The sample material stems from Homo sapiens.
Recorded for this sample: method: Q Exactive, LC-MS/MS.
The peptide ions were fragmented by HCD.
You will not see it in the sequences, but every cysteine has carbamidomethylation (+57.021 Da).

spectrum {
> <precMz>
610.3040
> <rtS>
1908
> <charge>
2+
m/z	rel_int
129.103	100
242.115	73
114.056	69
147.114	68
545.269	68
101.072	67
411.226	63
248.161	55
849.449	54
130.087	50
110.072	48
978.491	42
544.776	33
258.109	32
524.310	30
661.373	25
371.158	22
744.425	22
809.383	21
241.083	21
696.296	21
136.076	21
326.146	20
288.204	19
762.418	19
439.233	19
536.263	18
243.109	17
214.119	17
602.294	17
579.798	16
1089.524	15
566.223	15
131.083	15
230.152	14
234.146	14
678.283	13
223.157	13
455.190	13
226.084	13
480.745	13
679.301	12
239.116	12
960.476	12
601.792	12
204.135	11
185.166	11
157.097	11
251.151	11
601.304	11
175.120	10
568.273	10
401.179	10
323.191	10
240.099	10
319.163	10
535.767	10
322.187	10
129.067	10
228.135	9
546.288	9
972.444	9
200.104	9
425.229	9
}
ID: (ac)-AQESTHIYTK
How sure: 99%
Could also be: nothing close
Modifications: acetylation on the N-terminus | Formula: C53H82N14O19 | Theoretical neutral mass: 1218.5881 Da | Explained intensity: 79% | Source protein: Sulfite oxidase, mitochondrial (SUOX, P51687) | Residues: 78-87
Fragment assignments:
- 147.114: y1
- 248.161: y2
- 411.226: y3
- 524.310: y4
- 661.373: y5
- 762.418: y6
- 849.449: y7
- 425.229: y7++
- 978.491: y8
- 114.056: b1
- 242.115: b2
- 371.158: b3
- 696.296: b6
- 809.383: b7
- 972.444: b8
- 129.103: y1-H2O
- 130.087: y1-NH3
- 230.152: y2-H2O
- 960.476: y8-H2O
- 480.745: y8-H2O++
- 1089.524: y9-NH3
- 544.776: y9-H2O++
- 545.269: y9-NH3++
- 678.283: b6-H2O
- 214.119: a2
- 601.304: p-H2O++
- 601.792: p-NH3++
- 223.157: HI-CO internal
- 239.116: TH internal
- 240.099: QE-H2O internal
- 251.151: HI internal
- 258.109: QE internal
- 326.146: STH internal
- 439.233: STHI internal
- 455.190: ESTH internal
- 101.072: Imm-Q
- 110.072: Imm-H
- 136.076: Imm-Y
- 602.294: p-NH3++ isotope